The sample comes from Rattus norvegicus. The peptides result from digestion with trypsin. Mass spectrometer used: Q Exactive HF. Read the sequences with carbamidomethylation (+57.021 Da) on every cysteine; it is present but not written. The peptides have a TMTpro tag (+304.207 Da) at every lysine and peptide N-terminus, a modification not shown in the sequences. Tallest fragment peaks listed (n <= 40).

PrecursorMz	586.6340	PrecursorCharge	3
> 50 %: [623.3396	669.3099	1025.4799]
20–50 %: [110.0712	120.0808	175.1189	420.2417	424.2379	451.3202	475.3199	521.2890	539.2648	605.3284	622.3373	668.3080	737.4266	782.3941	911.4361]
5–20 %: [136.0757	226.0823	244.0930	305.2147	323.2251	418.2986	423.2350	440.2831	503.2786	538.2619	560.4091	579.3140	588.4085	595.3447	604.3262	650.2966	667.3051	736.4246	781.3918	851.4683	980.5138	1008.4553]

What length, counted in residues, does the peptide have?
12 residues in total.

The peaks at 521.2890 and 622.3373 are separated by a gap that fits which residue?
With a residue mass of 101.0477, threonine (T) matches the gap of 101.0483.

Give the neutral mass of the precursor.
Subtract 1.00728 from the m/z and multiply the result by 3: 1756.880 Da.

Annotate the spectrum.
| m/z | ion |
|---|---|
| 175.1189 | y1 +R |
| 423.2350 | y3 +TF |
| 538.2619 | y4 +D |
| 667.3051 | y5 +E |
| 420.2417 | b1 +D |
| 521.2890 | b2 +T |
| 622.3373 | b3 +T |
| 503.2786 | b2-18 |
| 604.3262 | b3-18 |
| 120.0808 | imm. F |
| 305.2147 | intact tag |

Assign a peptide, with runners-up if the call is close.
DTTINEIEDTFR [confident]

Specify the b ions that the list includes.
b1, b2 and b3.